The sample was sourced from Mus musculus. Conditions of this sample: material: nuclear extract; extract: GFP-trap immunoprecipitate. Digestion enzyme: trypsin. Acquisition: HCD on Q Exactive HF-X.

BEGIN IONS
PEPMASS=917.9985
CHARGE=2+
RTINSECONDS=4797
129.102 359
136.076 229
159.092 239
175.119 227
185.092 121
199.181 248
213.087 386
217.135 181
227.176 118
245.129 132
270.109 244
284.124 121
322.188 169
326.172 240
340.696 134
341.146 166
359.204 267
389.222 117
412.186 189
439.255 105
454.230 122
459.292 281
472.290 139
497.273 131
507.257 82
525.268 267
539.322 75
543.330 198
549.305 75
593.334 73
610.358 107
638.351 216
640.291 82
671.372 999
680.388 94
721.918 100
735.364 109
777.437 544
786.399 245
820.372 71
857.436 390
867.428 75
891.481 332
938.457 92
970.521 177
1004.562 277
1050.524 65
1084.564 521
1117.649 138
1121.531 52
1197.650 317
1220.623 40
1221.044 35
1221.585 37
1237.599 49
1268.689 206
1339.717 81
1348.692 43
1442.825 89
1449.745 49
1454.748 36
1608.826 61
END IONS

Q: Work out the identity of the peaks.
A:
  671.372 y7
  1084.564 y11
  857.436 y9
  129.102 y1-H2O
  1197.650 y12
  459.292 y5
  525.268 internal PDGALA
  199.181 a2
  786.399 y8
  270.109 internal GPD
  638.351 b7
  1268.689 y13
  970.521 y10
  341.146 internal GPDA
  454.230 internal PDGAL
  284.124 internal PDA
  227.176 b2
  610.358 a7
  1339.717 y14
  549.305 b6-H2O
  1608.826 y17
  1454.748 y15

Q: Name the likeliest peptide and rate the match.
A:
1) LLGPDAAINLADPDGALAK [near certain]

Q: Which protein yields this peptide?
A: Dynactin subunit 2 (Dctn2, Q99KJ8), residues 157 to 175.